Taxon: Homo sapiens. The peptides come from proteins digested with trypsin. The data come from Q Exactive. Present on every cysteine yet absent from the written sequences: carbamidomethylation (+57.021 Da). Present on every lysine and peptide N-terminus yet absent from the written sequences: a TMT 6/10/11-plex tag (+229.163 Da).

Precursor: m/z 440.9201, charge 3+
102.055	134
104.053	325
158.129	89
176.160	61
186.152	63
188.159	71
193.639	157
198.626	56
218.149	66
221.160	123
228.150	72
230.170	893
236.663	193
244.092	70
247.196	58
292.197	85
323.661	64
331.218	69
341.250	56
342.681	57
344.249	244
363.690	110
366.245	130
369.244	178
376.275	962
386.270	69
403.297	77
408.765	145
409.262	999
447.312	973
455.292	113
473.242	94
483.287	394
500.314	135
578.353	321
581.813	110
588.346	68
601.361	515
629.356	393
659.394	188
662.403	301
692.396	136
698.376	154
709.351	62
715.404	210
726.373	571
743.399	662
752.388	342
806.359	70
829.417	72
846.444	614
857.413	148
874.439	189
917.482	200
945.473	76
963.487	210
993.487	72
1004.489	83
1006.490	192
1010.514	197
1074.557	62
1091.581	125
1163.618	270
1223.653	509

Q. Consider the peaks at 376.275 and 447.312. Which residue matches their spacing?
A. Gap: 71.037 | Match: alanine (A) | Residue mass: 71.037

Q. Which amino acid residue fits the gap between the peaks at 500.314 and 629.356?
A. With a residue mass of 129.043, glutamate (E) matches the gap of 129.042.

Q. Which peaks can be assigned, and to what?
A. 376.275 (y1 +K), 447.312 (y2 +A), 578.353 (y3 +M), 692.396 (y4 +N), 386.270 (b1 +R), 193.639 (b1^2), 500.314 (b2 +N), 629.356 (b3 +E), 743.399 (b4 +N), 874.439 (b5 +M), 945.473 (b6 +A), 473.242 (b6^2), 483.287 (b2-NH3), 726.373 (b4-NH3), 363.690 (b4-NH3^2), 857.413 (b5-NH3), 601.361 (a3), 715.404 (a4), 846.444 (a5), 917.482 (a6), 244.092 (int(NE)), 102.055 (immonium E), 104.053 (immonium M), 230.170 (intact tag)

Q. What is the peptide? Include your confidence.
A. RNENMAK
Chance of being right: 99%
Other candidates: none

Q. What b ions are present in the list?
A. b1, b2, b3, b4, b5 and b6.

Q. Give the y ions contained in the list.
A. y1, y2, y3 and y4.

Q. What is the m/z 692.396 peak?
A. It is y4 at m/z 692.396: the last 4 residues (NMAK), charge 1+.

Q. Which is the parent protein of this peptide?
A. Signal recognition particle subunit SRP68 (SRP68, Q9UHB9), residues 394 to 400.